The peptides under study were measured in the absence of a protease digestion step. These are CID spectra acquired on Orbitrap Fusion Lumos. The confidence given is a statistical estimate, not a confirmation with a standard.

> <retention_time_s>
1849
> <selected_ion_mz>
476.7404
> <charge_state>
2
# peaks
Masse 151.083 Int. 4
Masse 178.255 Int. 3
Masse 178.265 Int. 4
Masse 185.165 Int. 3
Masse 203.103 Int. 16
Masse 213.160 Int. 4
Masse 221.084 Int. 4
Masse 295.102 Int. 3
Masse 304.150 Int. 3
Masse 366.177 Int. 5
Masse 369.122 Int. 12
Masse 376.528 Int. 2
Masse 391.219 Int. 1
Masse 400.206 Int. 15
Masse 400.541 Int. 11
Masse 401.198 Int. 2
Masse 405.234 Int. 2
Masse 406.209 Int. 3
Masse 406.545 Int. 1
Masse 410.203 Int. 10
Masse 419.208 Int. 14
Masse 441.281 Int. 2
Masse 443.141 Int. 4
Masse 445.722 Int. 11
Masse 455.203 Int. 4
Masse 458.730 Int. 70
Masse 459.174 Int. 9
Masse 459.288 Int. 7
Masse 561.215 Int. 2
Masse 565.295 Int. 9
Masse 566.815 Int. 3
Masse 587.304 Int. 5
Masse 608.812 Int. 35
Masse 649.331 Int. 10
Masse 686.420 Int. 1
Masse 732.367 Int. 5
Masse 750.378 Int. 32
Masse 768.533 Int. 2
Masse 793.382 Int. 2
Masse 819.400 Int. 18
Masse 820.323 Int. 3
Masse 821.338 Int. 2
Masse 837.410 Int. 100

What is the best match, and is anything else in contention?
VEHPSVTSP
Estimated probability: 0.99

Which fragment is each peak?
203.103 → y2
304.150 → y3
587.304 → y6
366.177 → b3
649.331 → b6
750.378 → b7
837.410 → b8
419.208 → b8^2
732.367 → b7-H2O
819.400 → b8-H2O
410.203 → b8-H2O^2

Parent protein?
HLA class II histocompatibility antigen, DRB1 beta chain (HLA-DRB1, P01911), residues 204 to 212; the same sequence is also encoded elsewhere (other genes: 1).